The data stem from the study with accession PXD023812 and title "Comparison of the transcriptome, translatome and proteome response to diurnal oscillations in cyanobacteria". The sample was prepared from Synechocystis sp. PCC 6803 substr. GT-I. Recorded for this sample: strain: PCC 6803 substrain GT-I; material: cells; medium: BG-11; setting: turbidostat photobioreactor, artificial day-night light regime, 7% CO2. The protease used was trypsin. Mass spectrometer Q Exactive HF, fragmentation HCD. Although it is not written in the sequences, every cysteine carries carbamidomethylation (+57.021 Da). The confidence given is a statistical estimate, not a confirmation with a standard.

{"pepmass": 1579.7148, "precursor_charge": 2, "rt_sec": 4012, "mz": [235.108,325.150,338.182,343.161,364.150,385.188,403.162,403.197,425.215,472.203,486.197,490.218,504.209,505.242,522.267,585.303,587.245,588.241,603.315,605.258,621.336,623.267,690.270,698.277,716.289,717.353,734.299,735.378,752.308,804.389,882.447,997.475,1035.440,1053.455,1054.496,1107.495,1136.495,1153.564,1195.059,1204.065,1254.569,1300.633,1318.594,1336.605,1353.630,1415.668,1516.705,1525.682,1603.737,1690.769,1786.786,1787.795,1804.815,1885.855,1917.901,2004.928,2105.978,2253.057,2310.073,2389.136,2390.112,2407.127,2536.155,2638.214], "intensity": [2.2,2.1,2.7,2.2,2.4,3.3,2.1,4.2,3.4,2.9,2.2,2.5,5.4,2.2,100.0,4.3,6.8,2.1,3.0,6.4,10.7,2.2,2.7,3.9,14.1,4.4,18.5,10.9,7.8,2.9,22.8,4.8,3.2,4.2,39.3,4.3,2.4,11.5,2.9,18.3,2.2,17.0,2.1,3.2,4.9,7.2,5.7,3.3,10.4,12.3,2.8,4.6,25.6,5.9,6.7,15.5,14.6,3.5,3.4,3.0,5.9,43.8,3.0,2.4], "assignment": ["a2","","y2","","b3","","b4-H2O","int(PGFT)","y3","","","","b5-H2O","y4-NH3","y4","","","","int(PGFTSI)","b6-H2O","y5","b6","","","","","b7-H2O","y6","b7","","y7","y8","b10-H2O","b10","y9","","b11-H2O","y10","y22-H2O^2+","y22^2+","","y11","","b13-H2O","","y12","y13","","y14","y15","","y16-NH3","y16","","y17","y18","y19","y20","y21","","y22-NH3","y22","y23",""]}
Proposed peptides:
1. N[Deamidated]FTGTTEPGFTSINSSTDFVGDFNVPSYR 0.99
Mods: deamidation on N1
Molecular formula: C140H200N34O50
Share of listed intensity explained: 85%
Protein match: Photosystem II extrinsic protein O (psbO, P10549)
Protein positions: 153-181
Taxon: Synechocystis sp.